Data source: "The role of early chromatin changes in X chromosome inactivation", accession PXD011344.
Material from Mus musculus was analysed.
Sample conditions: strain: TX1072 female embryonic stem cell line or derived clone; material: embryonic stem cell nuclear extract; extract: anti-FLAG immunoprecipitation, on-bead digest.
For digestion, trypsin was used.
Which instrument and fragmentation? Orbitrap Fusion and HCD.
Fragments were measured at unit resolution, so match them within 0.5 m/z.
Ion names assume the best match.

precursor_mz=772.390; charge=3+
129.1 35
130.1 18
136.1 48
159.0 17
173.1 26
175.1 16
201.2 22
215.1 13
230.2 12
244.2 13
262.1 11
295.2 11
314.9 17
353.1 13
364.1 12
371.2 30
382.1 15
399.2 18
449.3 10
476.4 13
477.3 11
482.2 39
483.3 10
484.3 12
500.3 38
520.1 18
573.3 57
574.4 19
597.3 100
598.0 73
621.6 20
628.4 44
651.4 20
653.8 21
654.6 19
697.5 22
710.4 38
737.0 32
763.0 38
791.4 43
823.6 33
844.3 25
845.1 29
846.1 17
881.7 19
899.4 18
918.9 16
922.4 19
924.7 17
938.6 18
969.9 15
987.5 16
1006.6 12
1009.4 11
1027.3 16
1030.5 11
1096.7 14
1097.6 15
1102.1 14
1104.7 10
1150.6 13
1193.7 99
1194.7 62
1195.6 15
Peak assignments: 175.1 y1 +R, 476.4 y4 +AMV, 573.3 y5 +P, 710.4 y6 +H, 823.6 y7 +I, 1096.7 y10 +SSV, 1193.7 y11 +P, 597.3 y11 2+, 763.0 y14 2+ +MSI, 399.2 b4, 500.3 b5 +T, 628.4 b6 +Q, 791.4 b7 +Y, 922.4 b8 +M, 1009.4 b9 +S, 482.2 b5-H2O, 371.2 a4, 653.8 b12 2+ or y12 2+, 697.5 b13 2+ or y13 2+, 136.1 immonium Y, 574.4 y5 iso1, 1194.7 y11 iso1
Ranked matches: {"[Gln->pyro-Glu]-QSSLTQYMSIPSSVIHPAMVR": 0.99}
Calculated monoisotopic mass: 2314.1450 Da
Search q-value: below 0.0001
Protein's organism: Mus musculus
Measured neutral mass: 2314.148 Da
Stretches of unproven order: Q1-L4, S12-V14, A18-V20